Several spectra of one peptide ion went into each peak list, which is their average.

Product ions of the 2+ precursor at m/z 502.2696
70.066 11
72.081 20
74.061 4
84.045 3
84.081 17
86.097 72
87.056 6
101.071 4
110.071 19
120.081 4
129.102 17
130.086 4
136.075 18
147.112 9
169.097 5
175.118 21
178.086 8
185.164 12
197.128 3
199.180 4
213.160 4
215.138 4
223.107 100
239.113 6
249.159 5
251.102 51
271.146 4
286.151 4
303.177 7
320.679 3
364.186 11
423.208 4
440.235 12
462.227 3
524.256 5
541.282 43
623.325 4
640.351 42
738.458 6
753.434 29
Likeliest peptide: SYLVTHQR
Match confidence: 0.80
Could also be: YSLVTHQR (0.10)
Ions assigned under the best match: {"72.081": "imm(V)", "74.061": "imm(T)", "84.045": "imm(Q-NH3)", "86.097": "imm(L/I)", "101.071": "imm(Q)", "110.071": "imm(H)", "136.075": "imm(Y)", "175.118": "y(1)", "185.164": "LV-CO internal", "213.160": "LV internal", "223.107": "a(2)", "239.113": "TH internal", "251.102": "b(2)", "271.146": "y(4)^2+", "286.151": "y(2)-NH3", "303.177": "y(2)", "320.679": "y(5)^2+", "364.186": "b(3)", "423.208": "y(3)-NH3", "440.235": "y(3)", "524.256": "y(4)-NH3", "541.282": "y(4)", "623.325": "y(5)-NH3", "640.351": "y(5)", "753.434": "y(6)"}

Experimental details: The sample comes from Mus musculus. The peptide ions were fragmented by HCD.